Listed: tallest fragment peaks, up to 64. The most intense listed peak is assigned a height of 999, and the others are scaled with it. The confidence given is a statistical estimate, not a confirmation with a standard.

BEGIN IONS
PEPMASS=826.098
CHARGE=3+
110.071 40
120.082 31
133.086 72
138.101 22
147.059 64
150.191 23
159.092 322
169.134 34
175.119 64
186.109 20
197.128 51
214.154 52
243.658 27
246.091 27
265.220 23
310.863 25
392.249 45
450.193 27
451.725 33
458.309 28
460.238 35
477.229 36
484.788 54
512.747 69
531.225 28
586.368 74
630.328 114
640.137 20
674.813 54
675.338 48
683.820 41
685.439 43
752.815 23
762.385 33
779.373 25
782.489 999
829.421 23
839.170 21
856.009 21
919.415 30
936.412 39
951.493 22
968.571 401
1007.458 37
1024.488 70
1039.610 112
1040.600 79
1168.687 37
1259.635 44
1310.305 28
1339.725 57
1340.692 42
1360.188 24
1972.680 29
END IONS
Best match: QIEGHTIC[Propionamide]ALGDGAAWPVQGLIR
Confidence in the match: 0.99
PTMs: propionamide on C8 | Calculated mass: 2475.2693 Da | Intensity explained: 70% | Cleavages seen: 11 of 22 | Order not fixed by the main ion series: Q1-C8, G11-G13, G20-I22
Peak labels: 110.071 imm. H, 159.092 imm. W, 169.134 int PV-CO, 175.119 y1, 197.128 int PV, 214.154 a2, 246.091 int C[Propionamide]A, 458.309 y4, 477.229 b8++, 484.788 y8++, 512.747 b9++, 586.368 y5, 674.813 b13-H2O++, 683.820 b13++, 685.439 y6, 762.385 b7-NH3, 782.489 y7, 968.571 y8, 1007.458 b9-NH3, 1024.488 b9, 1039.610 y9, 1339.725 y13

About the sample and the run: The sample material stems from Mus musculus. Sample details: material: brain myelin; mixed conditions: wild type and FA2H knockout at 6, 13 and 17 months. Protein digestion was performed with trypsin. MS used: LTQ Orbitrap Velos. The software merged each recognised isotope cluster into one peak at charge 1.